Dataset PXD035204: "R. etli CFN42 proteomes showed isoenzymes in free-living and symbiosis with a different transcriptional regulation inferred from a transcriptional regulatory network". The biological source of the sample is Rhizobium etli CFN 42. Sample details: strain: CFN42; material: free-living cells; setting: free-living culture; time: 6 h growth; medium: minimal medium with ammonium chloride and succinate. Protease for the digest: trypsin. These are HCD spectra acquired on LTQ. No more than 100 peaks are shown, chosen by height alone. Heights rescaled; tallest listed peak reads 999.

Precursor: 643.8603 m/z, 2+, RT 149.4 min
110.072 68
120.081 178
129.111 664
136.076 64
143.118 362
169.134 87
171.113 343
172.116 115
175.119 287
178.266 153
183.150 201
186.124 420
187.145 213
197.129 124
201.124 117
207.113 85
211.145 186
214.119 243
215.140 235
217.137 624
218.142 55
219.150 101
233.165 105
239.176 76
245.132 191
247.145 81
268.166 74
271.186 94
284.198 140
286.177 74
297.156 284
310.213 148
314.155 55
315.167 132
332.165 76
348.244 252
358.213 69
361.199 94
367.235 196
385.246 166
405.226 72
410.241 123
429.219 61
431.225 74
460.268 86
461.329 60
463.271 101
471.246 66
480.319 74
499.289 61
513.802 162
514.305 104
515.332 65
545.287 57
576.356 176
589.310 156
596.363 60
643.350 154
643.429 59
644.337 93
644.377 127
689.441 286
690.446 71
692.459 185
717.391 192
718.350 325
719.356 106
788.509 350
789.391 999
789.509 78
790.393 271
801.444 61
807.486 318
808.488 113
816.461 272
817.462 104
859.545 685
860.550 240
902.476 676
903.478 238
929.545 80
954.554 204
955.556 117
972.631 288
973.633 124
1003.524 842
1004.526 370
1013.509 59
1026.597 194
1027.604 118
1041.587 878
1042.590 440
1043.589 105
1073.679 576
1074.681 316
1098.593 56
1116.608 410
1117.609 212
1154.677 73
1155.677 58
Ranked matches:
- AVLTLAEEVWR [0.99]
Modified residues: none; Formula: C59H95N15O17; Calculated monoisotopic mass: 1285.7030 Da; Bonds covered: 9 of 10; Taxon: Rhizobium etli; Stretches of unproven order: A1-V2
Assignments: {"175.119": "y1 +R", "361.199": "y2 +W", "460.268": "y3 +V", "589.310": "y4 +E", "718.350": "y5 +E", "789.391": "y6 +A", "902.476": "y7 +L", "1003.524": "y8 +T", "1116.608": "y9 +L", "171.113": "b2 +AV", "284.198": "b3 +L", "385.246": "b4 +T", "1098.593": "y9-18", "367.235": "b4-18", "480.319": "b5-18", "143.118": "a2", "268.166": "internal TLA-18", "286.177": "internal TLA", "172.116": "b2 isotope", "719.356": "y5 isotope", "790.393": "y6 isotope", "903.478": "y7 isotope", "1004.526": "y8 isotope", "1117.609": "y9 isotope"}